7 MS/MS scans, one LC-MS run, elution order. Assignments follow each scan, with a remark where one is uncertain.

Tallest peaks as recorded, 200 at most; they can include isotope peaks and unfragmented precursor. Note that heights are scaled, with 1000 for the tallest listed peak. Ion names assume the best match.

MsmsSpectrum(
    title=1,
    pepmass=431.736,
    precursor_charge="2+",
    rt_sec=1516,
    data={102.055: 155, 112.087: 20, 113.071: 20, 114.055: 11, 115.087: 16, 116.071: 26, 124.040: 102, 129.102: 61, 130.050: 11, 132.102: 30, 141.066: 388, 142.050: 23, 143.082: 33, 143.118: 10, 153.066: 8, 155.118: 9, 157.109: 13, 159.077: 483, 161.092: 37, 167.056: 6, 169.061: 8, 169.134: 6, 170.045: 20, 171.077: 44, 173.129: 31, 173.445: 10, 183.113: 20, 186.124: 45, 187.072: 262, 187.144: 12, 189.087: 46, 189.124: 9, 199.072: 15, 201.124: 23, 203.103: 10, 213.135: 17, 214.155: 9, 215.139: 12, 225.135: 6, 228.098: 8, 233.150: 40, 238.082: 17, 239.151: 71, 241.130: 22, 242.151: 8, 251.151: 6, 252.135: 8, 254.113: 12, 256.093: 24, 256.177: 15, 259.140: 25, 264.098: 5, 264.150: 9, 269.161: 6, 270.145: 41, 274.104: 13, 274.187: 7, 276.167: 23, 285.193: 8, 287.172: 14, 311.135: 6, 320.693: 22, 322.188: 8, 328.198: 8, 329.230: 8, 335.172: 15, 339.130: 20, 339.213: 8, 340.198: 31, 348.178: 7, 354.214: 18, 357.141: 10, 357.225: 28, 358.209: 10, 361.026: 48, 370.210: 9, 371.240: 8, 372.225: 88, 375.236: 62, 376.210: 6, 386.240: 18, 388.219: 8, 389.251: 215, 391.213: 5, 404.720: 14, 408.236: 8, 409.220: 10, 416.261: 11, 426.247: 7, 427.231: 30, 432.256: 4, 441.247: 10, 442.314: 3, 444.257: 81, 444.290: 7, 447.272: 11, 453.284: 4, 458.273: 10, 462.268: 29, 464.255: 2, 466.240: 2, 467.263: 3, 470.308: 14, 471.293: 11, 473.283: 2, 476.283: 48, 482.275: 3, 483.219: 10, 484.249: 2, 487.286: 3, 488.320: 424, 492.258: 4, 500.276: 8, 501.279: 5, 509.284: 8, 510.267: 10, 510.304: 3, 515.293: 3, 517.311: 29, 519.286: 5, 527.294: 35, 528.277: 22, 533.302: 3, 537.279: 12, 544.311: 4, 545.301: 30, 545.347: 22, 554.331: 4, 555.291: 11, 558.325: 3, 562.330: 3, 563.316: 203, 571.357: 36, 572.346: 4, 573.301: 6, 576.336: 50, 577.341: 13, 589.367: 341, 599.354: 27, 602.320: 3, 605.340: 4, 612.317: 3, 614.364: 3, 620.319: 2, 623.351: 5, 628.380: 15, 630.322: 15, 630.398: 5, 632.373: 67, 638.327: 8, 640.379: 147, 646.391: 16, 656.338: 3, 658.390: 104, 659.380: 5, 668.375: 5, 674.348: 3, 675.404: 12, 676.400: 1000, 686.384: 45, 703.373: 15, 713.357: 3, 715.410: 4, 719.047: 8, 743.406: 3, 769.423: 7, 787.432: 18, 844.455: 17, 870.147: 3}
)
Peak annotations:
mz,ion
676.400,y(6)
159.077,a(2)
488.320,y(4)
589.367,y(5)
187.072,b(2)
389.251,y(3)
102.055,E immonium
658.390,y(6)-H2O
372.225,y(3)-NH3
444.257,int STVR
189.087,int ST
171.077,int ST-H2O
233.150,y(2)
161.092,int ST-CO
571.357,y(5)-H2O
173.129,int TV-CO
132.102,y(1)
357.225,int TVR
256.093,b(3)-H2O
201.124,int TV
183.113,int TV-H2O
112.087,R-NH3 immonium
787.432,y(7)-H2O
256.177,int VR
630.322,b(6)
470.308,y(4)-H2O
274.104,b(3)
215.139,y(2)-H2O
471.293,y(4)-NH3
357.141,b(4)-H2O
458.273,int TVRT
339.213,int TVR-H2O
169.061,b(2)-H2O
371.240,y(3)-H2O
572.346,y(5)-NH3
713.357,b(7)-H2O
612.317,b(6)-H2O
Peptide candidates:
  GESTVRTI (prob. 95%)
Bond coverage: 6 of 7

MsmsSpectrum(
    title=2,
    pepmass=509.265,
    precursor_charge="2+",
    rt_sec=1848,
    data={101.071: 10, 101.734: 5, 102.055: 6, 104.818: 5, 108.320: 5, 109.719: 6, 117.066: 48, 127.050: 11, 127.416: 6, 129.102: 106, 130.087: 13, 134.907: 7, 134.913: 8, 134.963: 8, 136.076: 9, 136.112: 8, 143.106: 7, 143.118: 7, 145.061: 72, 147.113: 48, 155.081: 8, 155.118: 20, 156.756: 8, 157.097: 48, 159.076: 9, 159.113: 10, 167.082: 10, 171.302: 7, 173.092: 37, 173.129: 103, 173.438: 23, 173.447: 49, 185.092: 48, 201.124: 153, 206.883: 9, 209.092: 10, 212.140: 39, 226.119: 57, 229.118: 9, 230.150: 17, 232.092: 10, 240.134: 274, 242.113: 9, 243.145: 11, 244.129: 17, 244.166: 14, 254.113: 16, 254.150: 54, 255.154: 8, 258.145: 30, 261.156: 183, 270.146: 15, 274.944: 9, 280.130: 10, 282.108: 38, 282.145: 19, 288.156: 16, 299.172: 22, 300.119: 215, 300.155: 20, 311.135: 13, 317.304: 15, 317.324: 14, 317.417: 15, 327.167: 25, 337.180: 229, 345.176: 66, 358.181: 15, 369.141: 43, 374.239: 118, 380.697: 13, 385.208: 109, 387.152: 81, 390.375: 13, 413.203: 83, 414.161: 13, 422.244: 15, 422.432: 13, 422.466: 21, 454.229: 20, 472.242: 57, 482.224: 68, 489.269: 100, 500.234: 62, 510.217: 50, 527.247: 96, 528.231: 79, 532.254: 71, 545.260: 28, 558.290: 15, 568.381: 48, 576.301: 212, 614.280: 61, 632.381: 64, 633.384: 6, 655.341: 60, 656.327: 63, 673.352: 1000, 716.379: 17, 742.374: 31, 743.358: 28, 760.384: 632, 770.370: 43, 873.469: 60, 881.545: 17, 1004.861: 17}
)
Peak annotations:
mz,ion
673.352,y(6)
760.384,y(7)
240.134,b(3)-H2O
337.180,y(6)^2
300.119,int PSD
576.301,y(5)
261.156,y(2)
201.124,int SL
374.239,y(3)
385.208,int SLSP
129.102,y(1)-H2O
173.129,int SL-CO
489.269,y(4)
527.247,int PSDLN
413.203,int PSDL
387.152,int SPSD
145.061,b(2)
345.176,b(4)
656.327,y(6)-NH3
655.341,y(6)-H2O
873.469,y(8)
472.242,y(4)-NH3
185.092,int SP
117.066,a(2)
147.113,y(1)
157.097,int SP-CO
282.108,int PSD-H2O
742.374,y(7)-H2O
258.145,b(3)
743.358,y(7)-NH3
327.167,b(4)-H2O
230.150,a(3)
244.129,y(2)-NH3
288.156,int SLS
270.146,int SLS-H2O
558.290,y(5)-H2O
130.087,y(1)-NH3
380.697,y(7)^2
127.050,b(2)-H2O
243.145,y(2)-H2O
167.082,int SP-H2O
229.118,int DL
Peptide candidates:
  GSLSPSDLNK (prob. 99%)
Bond coverage: 8 of 9

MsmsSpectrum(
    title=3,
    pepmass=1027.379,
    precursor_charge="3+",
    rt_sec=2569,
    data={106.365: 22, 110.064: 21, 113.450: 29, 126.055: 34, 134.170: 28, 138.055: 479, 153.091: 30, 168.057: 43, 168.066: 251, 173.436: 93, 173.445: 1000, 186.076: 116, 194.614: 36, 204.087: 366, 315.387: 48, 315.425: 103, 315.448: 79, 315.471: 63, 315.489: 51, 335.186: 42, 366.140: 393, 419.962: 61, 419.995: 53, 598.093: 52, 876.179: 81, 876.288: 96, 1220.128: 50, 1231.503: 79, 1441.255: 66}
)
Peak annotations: no ion series assigned
Peptide candidates: not identified

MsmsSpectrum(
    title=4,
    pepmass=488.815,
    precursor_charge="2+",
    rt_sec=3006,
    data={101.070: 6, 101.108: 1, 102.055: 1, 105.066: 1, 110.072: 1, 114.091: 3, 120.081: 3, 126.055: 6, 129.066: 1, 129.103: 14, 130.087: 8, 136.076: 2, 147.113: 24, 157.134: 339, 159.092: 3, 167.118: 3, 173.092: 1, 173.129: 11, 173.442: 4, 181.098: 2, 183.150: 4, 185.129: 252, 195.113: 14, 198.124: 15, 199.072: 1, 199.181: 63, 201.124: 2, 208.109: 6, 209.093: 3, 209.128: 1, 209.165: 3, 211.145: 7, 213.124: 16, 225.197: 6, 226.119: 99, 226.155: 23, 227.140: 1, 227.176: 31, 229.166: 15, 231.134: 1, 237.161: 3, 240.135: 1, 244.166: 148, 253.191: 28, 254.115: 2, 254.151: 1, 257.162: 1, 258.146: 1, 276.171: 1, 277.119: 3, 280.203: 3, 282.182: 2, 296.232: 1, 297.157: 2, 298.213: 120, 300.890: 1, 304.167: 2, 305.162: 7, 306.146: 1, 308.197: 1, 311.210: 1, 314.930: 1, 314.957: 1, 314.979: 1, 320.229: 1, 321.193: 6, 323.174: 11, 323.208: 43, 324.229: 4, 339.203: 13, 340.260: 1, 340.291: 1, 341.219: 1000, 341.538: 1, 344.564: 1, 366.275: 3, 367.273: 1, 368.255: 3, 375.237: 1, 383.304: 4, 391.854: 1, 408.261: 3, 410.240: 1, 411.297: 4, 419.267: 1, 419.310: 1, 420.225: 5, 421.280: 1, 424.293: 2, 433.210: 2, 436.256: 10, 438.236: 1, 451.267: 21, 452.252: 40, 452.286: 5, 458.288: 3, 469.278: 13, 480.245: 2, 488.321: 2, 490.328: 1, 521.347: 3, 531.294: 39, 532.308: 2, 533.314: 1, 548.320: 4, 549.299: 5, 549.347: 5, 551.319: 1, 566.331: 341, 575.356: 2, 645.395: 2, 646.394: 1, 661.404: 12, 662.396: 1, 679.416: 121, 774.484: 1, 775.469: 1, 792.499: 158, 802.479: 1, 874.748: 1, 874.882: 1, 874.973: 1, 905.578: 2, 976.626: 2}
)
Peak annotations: no ion series assigned
Peptide candidates: unknown

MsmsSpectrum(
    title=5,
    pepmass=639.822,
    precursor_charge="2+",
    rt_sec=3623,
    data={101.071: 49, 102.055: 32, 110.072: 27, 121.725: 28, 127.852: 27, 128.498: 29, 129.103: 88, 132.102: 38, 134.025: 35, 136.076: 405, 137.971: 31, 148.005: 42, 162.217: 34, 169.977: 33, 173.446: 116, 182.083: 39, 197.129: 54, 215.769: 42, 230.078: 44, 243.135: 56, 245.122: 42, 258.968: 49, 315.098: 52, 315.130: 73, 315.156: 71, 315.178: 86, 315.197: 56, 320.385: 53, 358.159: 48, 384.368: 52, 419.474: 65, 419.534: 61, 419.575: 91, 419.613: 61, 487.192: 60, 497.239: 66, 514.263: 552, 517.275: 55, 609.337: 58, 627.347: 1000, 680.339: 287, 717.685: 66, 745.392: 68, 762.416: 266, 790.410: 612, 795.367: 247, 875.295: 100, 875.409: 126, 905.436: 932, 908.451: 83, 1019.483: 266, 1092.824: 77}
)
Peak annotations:
mz,ion
627.347,b(5)
905.436,b(7)
790.410,b(6)
514.263,b(4)
136.076,Y immonium
762.416,a(6)
1019.483,b(8)
497.239,b(4)-NH3
609.337,b(5)-H2O
243.135,y(2)-NH3
101.071,Q immonium
358.159,int ELD
230.078,int DN
132.102,y(1)
102.055,E immonium
Peptide candidates:
  RELDLYDNQI (prob. 95%)
Bond coverage: 6 of 9

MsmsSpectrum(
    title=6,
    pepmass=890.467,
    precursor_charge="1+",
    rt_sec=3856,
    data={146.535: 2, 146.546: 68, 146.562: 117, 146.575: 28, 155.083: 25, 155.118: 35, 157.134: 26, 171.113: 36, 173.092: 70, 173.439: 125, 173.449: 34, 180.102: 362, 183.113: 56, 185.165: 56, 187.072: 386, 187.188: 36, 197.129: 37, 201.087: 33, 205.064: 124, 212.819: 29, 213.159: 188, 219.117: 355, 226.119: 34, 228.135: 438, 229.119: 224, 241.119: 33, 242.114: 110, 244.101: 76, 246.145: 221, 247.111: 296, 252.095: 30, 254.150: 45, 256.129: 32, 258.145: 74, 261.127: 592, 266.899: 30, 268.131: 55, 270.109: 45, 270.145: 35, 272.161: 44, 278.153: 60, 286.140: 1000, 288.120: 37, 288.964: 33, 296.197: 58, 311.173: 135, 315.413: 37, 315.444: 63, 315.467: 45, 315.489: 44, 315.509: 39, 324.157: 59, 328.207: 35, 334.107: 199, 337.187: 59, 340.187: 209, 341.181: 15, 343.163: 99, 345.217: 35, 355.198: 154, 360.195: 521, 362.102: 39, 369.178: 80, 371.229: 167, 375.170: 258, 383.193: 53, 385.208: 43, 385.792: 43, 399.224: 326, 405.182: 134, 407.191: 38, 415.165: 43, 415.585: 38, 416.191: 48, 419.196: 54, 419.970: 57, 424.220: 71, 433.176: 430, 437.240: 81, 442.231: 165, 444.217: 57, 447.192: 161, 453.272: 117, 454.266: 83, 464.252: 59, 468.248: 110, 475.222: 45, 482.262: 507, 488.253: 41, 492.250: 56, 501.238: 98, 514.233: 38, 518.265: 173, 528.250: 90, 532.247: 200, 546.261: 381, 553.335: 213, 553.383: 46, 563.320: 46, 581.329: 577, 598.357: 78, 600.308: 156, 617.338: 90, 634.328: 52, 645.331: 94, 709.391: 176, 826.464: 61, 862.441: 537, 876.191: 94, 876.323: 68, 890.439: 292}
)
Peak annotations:
mz,ion
286.140,b(3)
581.329,b(6)-CH4SO
482.262,b(5)-CH4SO
228.135,y(2)-H2O
187.072,b(2)
546.261,b(5)
399.224,b(4)
246.145,y(2)
709.391,b(7)-CH4SO
518.265,a(5)
371.229,a(4)
645.331,b(6)
617.338,a(6)
528.250,b(5)-H2O
258.145,a(3)
826.464,prec-CH4SO
492.250,y(4)
475.222,y(4)-NH3
345.217,y(3)
Peptide candidates:
  GEVLM(+15.99)VQV (prob. 90%)
Bond coverage: 5 of 7

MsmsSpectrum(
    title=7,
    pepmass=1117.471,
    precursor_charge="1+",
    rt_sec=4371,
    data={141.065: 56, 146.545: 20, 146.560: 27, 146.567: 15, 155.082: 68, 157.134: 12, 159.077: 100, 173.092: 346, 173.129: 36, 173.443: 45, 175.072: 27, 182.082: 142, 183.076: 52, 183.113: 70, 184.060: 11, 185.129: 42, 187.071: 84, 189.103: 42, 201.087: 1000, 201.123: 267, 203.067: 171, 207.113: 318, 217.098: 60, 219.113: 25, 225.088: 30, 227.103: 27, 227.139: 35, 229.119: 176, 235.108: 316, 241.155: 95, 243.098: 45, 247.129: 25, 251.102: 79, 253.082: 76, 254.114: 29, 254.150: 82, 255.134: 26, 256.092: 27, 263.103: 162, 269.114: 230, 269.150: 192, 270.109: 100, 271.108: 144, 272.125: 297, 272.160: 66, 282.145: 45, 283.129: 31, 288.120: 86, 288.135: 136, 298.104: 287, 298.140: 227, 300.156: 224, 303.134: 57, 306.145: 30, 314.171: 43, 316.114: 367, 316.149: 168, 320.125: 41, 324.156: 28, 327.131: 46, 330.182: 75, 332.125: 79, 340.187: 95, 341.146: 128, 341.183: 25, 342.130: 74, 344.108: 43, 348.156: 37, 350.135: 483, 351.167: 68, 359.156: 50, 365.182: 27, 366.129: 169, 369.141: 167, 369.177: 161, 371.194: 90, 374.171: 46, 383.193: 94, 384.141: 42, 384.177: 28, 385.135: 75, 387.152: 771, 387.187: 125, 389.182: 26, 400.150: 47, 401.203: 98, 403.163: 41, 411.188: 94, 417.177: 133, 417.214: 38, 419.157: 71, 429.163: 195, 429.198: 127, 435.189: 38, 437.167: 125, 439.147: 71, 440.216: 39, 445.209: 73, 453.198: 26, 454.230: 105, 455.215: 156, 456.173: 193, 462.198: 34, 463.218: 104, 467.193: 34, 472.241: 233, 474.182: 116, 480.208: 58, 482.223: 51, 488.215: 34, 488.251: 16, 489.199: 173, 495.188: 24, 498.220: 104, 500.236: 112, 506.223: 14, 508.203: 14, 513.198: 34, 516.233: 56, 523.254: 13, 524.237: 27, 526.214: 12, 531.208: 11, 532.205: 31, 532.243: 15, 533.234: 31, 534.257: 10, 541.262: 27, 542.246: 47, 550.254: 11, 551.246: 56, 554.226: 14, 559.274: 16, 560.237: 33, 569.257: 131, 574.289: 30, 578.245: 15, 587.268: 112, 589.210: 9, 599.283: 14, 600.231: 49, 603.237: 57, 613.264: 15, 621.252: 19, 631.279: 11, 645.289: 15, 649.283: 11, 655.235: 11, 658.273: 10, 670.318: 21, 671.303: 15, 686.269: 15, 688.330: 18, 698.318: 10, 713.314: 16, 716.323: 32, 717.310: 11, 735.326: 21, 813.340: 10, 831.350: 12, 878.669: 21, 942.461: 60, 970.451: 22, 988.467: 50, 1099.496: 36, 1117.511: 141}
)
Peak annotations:
mz,ion
201.087,b(2)
387.152,b(4)
350.135,int SFD
316.114,int EAD
173.092,a(2)
272.125,b(3)
298.104,int EAD-H2O
472.241,a(5)
269.114,y(2)
298.140,int DLS-H2O
300.156,int ADL
366.129,y(3)-H2O
316.149,int DLS
182.082,y(1)
569.257,b(6)-H2O
429.198,int EADL
387.187,int ADLS
437.167,int SFDS
500.236,b(5)
587.268,b(6)
463.218,int DLSF
332.125,int SFD-H2O
251.102,y(2)-H2O
482.223,b(5)-H2O
359.156,a(4)
600.231,y(5)-H2O
384.141,y(3)
513.198,y(4)-H2O
716.323,b(7)-H2O
713.314,y(6)-H2O
559.274,a(6)
831.350,b(8)-H2O
531.208,y(4)
Peptide candidates:
  AEADLSFDSY (prob. 98%)
Bond coverage: 8 of 9

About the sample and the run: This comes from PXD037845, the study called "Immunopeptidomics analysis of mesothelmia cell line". The sample material stems from Homo sapiens. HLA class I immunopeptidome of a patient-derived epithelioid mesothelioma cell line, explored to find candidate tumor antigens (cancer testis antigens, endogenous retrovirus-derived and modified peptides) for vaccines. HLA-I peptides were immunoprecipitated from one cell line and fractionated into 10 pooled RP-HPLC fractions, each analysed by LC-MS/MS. These peptides were analyzed without prior protease digestion. These spectra were measured on Orbitrap Fusion.